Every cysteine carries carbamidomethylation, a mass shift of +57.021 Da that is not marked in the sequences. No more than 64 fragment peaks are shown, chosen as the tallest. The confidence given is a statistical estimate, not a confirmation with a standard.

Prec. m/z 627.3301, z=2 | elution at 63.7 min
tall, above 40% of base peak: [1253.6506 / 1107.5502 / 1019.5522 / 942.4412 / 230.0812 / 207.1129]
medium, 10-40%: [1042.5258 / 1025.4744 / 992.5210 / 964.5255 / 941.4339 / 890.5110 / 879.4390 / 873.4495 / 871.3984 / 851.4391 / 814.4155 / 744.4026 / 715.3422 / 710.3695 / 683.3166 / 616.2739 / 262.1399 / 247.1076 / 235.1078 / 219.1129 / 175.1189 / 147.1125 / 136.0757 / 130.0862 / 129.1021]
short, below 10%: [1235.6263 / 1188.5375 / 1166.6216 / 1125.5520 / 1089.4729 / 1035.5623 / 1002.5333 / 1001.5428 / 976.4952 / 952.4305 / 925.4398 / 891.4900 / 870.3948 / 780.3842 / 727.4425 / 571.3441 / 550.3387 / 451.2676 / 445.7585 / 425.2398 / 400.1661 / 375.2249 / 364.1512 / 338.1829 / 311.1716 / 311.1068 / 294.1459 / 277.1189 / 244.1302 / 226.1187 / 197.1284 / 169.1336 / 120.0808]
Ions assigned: y1 +K 147.1125; y2 +D 262.1399; y3 +I 375.2249; y5 +PV 571.3441; y6 +R 727.4425; y7 +Y 890.5110; y7++ 445.7585; y8 +E 1019.5522; y9 +F 1166.6216; b2 +SF 235.1078; b3 +E 364.1512; b5 +YR 683.3166; b7 +PV 879.4390; b8 +I 992.5210; b9 +D 1107.5502; y1-H2O 129.1021; y1-NH3 130.0862; y2-H2O 244.1302; y8-H2O 1001.5428; y8-NH3 1002.5333; a2 207.1129; a7 851.4391; a8 964.5255; precursor 1253.6506; int(PVID) 425.2398; F immonium 120.0808; Y immonium 136.0757
Shortlist:
* SFEYRPVIDK (confidence 99%)
Modifications: none
Formula: C58H88N14O17
Theoretical neutral mass: 1252.6452 Da
Precursor mass error: +0.4 ppm
Bonds covered: 8 of 9
From protein: succinate dehydrogenase (g.20517, A0A1B6EZ12)
Residues: 298-307
Measured neutral mass: 1252.646 Da
Termini: one end was not made by the enzyme

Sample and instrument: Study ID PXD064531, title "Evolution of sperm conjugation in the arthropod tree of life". Proteins were digested with trypsin. Instrument = Orbitrap Fusion Lumos.